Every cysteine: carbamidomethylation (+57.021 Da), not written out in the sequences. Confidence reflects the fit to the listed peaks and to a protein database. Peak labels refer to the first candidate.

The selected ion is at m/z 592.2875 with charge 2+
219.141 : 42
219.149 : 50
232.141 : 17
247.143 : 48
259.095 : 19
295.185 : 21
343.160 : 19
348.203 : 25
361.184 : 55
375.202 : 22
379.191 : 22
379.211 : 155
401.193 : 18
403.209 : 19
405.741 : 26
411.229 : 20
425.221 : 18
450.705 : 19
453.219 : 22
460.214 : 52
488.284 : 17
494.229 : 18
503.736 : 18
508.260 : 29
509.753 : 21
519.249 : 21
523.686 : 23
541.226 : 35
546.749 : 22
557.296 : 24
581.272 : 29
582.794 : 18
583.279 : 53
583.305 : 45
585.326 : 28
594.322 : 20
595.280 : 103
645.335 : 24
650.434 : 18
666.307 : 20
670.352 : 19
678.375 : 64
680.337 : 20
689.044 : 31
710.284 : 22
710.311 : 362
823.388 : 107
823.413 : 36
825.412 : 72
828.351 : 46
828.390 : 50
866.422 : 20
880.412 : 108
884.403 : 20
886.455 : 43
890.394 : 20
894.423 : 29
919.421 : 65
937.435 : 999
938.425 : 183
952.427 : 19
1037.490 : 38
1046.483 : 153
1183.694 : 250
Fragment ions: y2 +GR (232.141), y3 +F (379.211), y4 +D (494.229), y5 +T (595.280), y6 +D (710.311), y7 +L (823.388), y8 +G (880.412), y9 +G (937.435), b2 +FV (247.143), b4 +GG (361.184), b9 (952.427), y9-H2O (919.421), y9-H2O++ (460.214), y10-H2O++ (509.753), a2 (219.149), parent-H2O++ (583.279), internal-GGLD (343.160)
Top candidate: FVGGLDTDFGR
Reliability: 0.99
Modified residues: none; Elemental formula: C53H78N14O17; Monoisotopic mass: 1182.5669 Da; Mass error: -5.5 ppm; Share of listed intensity explained: 56%; Bond coverage: 8 of 10; Protein: Outer membrane lipoprotein (CCNA_03806, A0A0H3CCK7); Residues: 204-214; Species: Caulobacter vibrioides; Precursor neutral mass: 1182.560 Da; Order taken from the database: F1-V2, G10-R11

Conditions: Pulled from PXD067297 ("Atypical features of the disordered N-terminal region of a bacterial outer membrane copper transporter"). The sample originates from Caulobacter vibrioides NA1000. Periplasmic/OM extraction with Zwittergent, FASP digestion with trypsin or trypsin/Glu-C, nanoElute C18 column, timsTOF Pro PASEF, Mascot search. Conditions of this sample: strain: NA1000; medium: PYE. The peptides result from digestion with trypsin. Note that the instrument was timsTOF Pro.